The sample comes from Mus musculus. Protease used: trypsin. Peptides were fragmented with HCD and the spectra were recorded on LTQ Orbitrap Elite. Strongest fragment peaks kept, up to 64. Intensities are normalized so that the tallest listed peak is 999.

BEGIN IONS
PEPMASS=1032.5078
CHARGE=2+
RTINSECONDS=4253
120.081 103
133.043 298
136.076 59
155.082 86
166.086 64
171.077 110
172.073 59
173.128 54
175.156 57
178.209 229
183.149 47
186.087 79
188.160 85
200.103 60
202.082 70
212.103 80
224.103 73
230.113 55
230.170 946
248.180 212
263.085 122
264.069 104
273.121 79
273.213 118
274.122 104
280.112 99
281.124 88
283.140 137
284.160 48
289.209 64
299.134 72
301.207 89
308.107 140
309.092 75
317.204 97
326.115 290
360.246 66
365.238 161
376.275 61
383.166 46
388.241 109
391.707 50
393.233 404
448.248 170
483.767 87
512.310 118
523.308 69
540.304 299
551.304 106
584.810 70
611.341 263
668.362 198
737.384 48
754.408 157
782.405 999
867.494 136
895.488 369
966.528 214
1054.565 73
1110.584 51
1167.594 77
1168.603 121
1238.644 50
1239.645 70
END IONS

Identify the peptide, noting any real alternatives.
[+229.1629]-YFAGNLASGGAAGATSLC[+57.0215]F [99%]

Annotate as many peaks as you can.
[(120.081, "immonium F"), (133.043, "immonium C(cam)"), (136.076, "immonium Y"), (166.086, "y1"), (172.073, "internal GN"), (186.087, "internal GGA"), (200.103, "internal GAA"), (202.082, "internal SGG"), (212.103, "internal GAT-H2O"), (230.113, "internal GAT"), (230.170, "intact tag"), (273.121, "internal ASGG"), (274.122, "internal LC[+57.0215]"), (308.107, "y2-H2O"), (326.115, "y2"), (365.238, "a1"), (393.233, "b1"), (512.310, "a2"), (540.304, "b2"), (611.341, "b3"), (668.362, "b4"), (754.408, "a5"), (782.405, "b5"), (867.494, "a6"), (895.488, "b6"), (966.528, "b7"), (1110.584, "b9"), (1167.594, "b10"), (1238.644, "b11"), (1239.645, "b11 isotope")]

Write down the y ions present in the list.
y1 and y2.

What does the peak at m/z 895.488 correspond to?
Ion b6 is the peak at m/z 895.488: the first 6 residues (YFAGNL), charge 1+.

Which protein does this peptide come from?
ADP/ATP translocase 1 (Slc25a4, P48962), residues 112 to 130 (other genes whose proteins hold it: 1).

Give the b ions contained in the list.
b1, b2, b3, b4, b5, b6, b7, b9, b10 and b11.